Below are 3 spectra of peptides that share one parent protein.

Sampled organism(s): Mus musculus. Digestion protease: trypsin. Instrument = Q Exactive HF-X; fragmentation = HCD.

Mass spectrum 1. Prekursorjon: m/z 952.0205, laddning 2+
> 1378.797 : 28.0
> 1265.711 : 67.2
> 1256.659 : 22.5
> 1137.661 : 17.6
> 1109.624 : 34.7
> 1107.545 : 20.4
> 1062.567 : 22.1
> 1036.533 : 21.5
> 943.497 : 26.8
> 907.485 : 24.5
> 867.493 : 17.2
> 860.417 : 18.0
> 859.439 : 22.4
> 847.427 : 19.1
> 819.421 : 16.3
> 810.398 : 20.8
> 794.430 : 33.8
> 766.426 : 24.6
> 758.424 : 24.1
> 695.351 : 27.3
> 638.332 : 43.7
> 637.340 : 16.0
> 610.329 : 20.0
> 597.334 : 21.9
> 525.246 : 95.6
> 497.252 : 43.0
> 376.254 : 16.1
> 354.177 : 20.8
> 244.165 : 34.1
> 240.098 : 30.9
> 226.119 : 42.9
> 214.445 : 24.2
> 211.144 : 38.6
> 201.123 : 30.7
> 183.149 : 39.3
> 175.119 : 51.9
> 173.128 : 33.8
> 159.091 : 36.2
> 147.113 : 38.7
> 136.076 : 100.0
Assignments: y1 +K 147.113, y3 +TK 376.254, y8 867.493, y10 +IE 1109.624, y12 +GV 1265.711, y13 +L 1378.797, y14²⁺ +H 758.424, b4 525.246, b5 +L 638.332, b6 +G 695.351, b7 +V 794.430, b9 +IE 1036.533, a4 497.252, a7 766.426, prec-NH3²⁺ 943.497, imm Y 136.076
ID: (pyro)-QLYHLGVIEAYSGLTKK (near certain)

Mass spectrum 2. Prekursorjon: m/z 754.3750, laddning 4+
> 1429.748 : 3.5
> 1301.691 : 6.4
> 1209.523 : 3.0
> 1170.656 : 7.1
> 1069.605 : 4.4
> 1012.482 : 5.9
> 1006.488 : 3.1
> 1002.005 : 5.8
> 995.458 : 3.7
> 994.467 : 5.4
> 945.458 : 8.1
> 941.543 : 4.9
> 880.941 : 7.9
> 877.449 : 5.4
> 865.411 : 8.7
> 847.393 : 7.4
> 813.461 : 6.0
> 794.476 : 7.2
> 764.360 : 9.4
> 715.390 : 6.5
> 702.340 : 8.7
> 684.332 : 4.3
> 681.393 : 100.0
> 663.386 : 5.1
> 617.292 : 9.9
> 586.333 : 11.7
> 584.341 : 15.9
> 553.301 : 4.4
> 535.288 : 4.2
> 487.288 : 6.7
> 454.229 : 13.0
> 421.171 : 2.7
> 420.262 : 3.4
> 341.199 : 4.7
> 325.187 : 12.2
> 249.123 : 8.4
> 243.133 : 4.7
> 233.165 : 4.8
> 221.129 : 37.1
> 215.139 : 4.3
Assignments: y4 487.288, y5 +P 584.341, y6 +P 681.393, y6²⁺ 341.199, y7 +I 794.476, y8 +F 941.543, y9 +Q 1069.605, y10 +T 1170.656, y11 +M 1301.691, y12 +Q 1429.748, y15²⁺ +DCI 880.941, y16²⁺ +E 945.458, y17²⁺ +L 1002.005, b2 +TF 249.123, b6 702.340, b7 +Y 865.411, b8 +F 1012.482, y6-H2O 663.386, b6-H2O 684.332, b7-H2O 847.393, b8-H2O 994.467, b8-NH3 995.458, a2 221.129, internal LE-CO 215.139, internal LE 243.133, internal PVQ 325.187, internal PPPK 420.262, internal QEY 421.171, internal PVQE 454.229, internal PPPKD 535.288, internal PVQEY 617.292, internal PVQEYF 764.360
ID: TFPVQEYFLEDCIQMTQFIPPPKDK (near certain)

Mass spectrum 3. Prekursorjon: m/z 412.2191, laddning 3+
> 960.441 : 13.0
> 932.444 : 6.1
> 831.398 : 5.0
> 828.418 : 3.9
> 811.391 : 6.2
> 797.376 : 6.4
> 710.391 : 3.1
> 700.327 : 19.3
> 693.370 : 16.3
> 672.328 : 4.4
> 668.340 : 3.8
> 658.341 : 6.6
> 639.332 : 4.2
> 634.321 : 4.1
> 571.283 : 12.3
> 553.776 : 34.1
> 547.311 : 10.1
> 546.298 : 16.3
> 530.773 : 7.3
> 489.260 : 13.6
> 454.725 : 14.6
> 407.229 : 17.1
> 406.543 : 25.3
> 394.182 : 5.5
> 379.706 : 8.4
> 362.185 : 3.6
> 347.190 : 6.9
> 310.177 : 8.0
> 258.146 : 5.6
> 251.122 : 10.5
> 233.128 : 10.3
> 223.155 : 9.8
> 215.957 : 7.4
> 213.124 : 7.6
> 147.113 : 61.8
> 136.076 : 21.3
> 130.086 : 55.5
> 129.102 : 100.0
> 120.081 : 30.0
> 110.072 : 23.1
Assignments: y1 +K 147.113, y2 +Y 310.177, y3 +P 407.229, y8²⁺ 489.260, y9²⁺ +E 553.776, b2 +KE 258.146, b7 828.418, y1-H2O 129.102, y1-NH3 130.086, b7-NH3 811.391, b8-NH3²⁺ 454.725, prec-NH3³⁺ 406.543, imm Y 136.076
ID: KEGERVEPYK (near certain)

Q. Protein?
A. ATP-dependent RNA helicase A (Dhx9, O70133).

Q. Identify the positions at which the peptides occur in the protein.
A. QLYHLGVIEAYSGLTKK (251-267), KEGERVEPYK (268-277), TFPVQEYFLEDCIQMTQFIPPPKDK (569-593).

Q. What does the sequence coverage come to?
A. 4%, that is 52 of 1380 residues.